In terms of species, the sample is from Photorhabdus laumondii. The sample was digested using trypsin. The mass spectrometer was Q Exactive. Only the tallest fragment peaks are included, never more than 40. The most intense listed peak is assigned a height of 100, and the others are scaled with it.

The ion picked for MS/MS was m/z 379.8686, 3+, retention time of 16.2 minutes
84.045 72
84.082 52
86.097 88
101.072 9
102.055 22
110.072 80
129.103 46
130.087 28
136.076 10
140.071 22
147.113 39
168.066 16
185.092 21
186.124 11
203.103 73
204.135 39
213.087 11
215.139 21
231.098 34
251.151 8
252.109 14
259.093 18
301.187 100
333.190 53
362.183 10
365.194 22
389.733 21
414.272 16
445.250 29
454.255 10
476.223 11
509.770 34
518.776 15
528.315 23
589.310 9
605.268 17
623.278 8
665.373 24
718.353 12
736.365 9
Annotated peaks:
y1	147.113
y2	204.135
y3	301.187
y4	414.272
y5	528.315
y6	665.373
y6++	333.190
y7++	389.733
y8++	454.255
y9++	518.776
b2	231.098
y1-H2O	129.103
y1-NH3	130.087
y2-H2O	186.124
y8-H2O++	445.250
y9-H2O++	509.770
b2-H2O	213.087
a2	203.103
int(IH)	251.151
int(HN)	252.109
int(EE)	259.093
int(IHN)	365.194
E-H2O immonium	84.045
K-NH3 immonium	84.082
L/I immonium	86.097
E immonium	102.055
H immonium	110.072
Peptide call: TEEIHNLPGK
Estimated probability: 99%
Lower-ranked matches: -
Molecular formula: C49H80N14O17; Theoretical neutral mass: 1136.5826 Da; Precursor mass error: +1.2 ppm; Cleavages seen: 9 of 9; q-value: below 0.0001; From protein: Virulence plasmid A protein (GPY51_13260, A0A6L9JSS2); Location: 12-21; Organism: Photorhabdus laumondii; Measured neutral mass: 1136.584 Da